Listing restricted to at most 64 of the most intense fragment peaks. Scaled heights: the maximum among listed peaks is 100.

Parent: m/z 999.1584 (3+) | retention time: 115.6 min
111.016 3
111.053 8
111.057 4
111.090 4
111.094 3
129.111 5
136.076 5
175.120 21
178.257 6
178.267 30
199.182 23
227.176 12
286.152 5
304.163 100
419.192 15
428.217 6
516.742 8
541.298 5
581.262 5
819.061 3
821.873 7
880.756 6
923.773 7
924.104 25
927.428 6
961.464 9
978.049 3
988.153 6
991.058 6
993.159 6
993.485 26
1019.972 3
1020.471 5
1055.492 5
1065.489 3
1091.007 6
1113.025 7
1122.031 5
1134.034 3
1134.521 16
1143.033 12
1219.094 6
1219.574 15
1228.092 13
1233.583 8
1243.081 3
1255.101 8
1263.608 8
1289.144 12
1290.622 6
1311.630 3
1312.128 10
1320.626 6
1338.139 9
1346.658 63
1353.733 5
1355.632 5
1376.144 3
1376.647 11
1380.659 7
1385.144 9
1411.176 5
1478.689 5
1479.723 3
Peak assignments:
y1 175.120
y2 304.163
y3 419.192
y8^2 516.742
y9^2 581.262
y14^2 821.873
y20^2 1143.033
y22^2 1228.092
y23^2 1263.608
y24^2 1320.626
y24^3 880.756
y25^2 1385.144
y25^3 923.773
y26^3 961.464
b2 227.176
b5 541.298
b13 1353.733
b24^2 1289.144
b25^2 1346.658
b26^2 1411.176
y2-18 286.152
y17-17^2 1019.972
y18-17^2 1055.492
y19-17^2 1091.007
y20-18^2 1134.034
y20-17^2 1134.521
y22-18^2 1219.094
y22-17^2 1219.574
y23-17^2 1255.101
y24-18^2 1311.630
y25-18^2 1376.144
y25-17^2 1376.647
b25-17^2 1338.139
a2 199.182
precursor-18^3 993.159
precursor-17^3 993.485
int LENA 428.217
y17-17^2 isotope 1020.471
Call: LLENAGISAAWARPPSAEEVNERDDER (high)
Mods: none
Molecular formula: C126H199N39O46
Explained intensity: 73%
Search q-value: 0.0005
Source protein: ATP-dependent RNA helicase protein (deaD, Q2K875)
Location: 359-385
Precursor neutral mass: 2994.453 Da
Order not shown by the fragments: G6-I7, S8-R13, P14-E18, V20-D24

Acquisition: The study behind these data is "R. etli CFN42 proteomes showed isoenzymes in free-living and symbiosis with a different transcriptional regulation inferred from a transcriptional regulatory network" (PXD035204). The sample under study is from Rhizobium etli CFN 42. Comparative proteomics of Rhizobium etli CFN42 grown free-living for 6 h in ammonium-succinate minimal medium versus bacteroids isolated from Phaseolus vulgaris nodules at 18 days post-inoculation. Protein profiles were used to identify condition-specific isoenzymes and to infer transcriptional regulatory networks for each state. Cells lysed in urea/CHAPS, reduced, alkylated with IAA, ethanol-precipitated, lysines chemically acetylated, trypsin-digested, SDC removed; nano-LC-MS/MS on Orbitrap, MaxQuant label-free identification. The sample: strain: CFN42; material: bacteroids from root nodules; setting: symbiosis with Phaseolus vulgaris; time: 18 days post-inoculation. The proteins had been digested by trypsin. Acquisition details: instrument LTQ, fragmentation HCD.